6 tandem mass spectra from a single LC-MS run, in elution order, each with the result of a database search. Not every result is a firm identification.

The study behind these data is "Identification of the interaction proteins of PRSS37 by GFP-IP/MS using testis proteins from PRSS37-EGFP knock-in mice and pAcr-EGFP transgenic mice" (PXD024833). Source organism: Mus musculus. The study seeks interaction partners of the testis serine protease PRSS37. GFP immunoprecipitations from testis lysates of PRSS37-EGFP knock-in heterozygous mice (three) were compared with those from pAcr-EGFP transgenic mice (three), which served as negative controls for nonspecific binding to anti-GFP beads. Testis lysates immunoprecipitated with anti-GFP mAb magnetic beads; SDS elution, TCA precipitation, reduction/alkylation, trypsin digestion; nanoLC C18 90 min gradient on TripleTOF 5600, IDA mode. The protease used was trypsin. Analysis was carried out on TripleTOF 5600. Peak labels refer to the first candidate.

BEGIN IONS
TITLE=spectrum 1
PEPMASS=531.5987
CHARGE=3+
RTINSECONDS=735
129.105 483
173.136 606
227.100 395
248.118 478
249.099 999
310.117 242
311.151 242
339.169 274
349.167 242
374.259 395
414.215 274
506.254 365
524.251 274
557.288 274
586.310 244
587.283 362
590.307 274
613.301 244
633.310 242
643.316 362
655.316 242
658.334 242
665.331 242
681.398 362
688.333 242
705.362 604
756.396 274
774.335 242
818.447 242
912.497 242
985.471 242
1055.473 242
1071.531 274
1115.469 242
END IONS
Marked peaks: no ion series assigned
Best match: unidentified

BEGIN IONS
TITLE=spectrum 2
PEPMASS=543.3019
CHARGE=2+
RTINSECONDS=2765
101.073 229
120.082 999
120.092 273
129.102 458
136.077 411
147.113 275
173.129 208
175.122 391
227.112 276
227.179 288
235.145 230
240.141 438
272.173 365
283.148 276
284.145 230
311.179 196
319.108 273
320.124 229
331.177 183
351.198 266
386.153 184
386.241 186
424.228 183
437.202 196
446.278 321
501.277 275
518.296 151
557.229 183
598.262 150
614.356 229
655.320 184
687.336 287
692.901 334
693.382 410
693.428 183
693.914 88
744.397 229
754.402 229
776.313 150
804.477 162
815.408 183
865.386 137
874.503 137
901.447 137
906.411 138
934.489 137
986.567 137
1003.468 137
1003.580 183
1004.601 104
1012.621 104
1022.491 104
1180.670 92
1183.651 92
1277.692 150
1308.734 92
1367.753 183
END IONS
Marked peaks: no ion series assigned
Best match: not identified

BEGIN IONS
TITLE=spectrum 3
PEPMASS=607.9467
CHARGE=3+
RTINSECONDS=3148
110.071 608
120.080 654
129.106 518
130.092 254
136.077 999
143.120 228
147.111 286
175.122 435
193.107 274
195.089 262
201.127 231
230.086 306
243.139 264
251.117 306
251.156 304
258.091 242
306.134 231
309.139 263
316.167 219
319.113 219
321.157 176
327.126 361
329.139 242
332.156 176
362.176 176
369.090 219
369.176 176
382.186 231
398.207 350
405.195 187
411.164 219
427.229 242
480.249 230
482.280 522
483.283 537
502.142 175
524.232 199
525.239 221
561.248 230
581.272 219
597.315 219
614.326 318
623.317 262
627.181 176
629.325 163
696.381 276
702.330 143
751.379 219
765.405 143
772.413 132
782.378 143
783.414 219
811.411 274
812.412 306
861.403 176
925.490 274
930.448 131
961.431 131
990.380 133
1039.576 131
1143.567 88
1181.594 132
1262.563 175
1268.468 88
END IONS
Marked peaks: no ion series assigned
Best match: not identified

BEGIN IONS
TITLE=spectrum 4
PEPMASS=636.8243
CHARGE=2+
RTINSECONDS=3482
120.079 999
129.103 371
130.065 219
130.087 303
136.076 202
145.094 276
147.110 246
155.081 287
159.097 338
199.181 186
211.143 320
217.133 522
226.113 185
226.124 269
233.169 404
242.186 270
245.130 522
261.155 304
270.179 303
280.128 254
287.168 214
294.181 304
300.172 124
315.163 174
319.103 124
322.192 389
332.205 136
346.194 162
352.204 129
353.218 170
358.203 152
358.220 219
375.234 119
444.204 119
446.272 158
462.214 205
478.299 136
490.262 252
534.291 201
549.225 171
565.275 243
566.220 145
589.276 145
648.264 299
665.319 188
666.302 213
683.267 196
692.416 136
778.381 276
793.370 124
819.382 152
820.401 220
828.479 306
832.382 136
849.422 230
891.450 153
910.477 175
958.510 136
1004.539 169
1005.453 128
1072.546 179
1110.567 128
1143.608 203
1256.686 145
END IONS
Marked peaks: no ion series assigned
Best match: no confident match

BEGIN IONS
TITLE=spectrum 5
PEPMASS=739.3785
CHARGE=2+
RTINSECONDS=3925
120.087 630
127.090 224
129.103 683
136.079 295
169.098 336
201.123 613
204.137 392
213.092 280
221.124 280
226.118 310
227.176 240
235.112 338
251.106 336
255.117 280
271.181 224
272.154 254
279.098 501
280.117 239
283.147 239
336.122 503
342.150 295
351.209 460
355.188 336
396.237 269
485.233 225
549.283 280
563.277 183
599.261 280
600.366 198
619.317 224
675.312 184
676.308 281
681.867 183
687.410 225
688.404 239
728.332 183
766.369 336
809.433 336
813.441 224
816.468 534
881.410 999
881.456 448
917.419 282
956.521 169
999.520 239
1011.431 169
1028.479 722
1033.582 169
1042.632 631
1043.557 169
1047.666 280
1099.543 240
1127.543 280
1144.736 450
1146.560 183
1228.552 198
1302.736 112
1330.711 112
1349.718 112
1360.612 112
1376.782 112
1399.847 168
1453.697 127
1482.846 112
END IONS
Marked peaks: 881.41 b7, 1028.48 b8, 129.10 y1-H2O, 351.21 y3, 204.14 y2, 1127.54 b9, 619.32 b5, 681.87 y11(2+)
Best match: DRVFTFDFVFGK
Chance of being right: 65%

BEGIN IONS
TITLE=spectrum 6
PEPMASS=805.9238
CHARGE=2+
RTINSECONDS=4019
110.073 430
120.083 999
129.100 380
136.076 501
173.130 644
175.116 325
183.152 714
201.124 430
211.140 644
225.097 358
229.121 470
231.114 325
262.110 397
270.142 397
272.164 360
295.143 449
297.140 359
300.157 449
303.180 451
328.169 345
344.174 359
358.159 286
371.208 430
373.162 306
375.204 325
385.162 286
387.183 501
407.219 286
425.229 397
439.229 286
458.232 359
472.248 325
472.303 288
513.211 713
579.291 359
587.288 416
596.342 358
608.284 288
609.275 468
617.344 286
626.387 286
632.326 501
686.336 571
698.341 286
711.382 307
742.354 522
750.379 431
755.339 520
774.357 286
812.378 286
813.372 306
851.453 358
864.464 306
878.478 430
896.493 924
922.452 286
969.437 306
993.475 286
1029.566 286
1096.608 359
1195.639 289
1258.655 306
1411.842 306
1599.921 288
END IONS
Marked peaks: no ion series assigned
Best match: unidentified